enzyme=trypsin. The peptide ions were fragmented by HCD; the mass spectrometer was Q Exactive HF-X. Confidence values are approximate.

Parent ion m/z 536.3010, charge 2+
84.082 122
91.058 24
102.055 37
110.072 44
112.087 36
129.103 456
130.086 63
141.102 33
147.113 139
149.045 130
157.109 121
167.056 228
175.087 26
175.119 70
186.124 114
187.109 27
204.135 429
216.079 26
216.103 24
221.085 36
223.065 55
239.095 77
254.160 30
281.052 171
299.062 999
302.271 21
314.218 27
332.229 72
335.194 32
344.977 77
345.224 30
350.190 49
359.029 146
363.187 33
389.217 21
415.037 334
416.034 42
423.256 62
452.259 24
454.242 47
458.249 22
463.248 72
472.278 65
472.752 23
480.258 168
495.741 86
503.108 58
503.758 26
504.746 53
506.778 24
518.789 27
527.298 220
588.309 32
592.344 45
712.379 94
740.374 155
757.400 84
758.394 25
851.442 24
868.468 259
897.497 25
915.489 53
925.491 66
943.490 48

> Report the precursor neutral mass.
1070.587 Da. Working: subtract the proton mass 1.00728 from the m/z, then multiply by 2.

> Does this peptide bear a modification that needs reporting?
The answer is no.

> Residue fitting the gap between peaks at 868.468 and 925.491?
Delta = 57.023; match: glycine (G) (residue mass 57.021).

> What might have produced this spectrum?
RPPEPYKGK (prob. 99%)

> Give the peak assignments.
imm K-NH3 = 84.082; imm E = 102.055; imm R-NH3 = 112.087; y1-H2O = 129.103; y1-NH3 = 130.086; y1 = 147.113; y2-H2O = 186.124; y2-NH3 = 187.109; y2 = 204.135; b2 = 254.160; y3-H2O = 314.218; y3 = 332.229; internal-PYK = 389.217; a4 = 452.259; b8-H2O++ = 454.242; y8++ = 458.249; b8++ = 463.248; b4 = 480.258; prec-H2O++ = 527.298; y5 = 592.344; a6 = 712.379; b6 = 740.374; b7-NH3 = 851.442; b7 = 868.468; a8 = 897.497; y8 = 915.489; b8 = 925.491

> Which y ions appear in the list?
y1, y2, y3, y5 and y8.

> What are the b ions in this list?
b2, b4, b6, b7 and b8.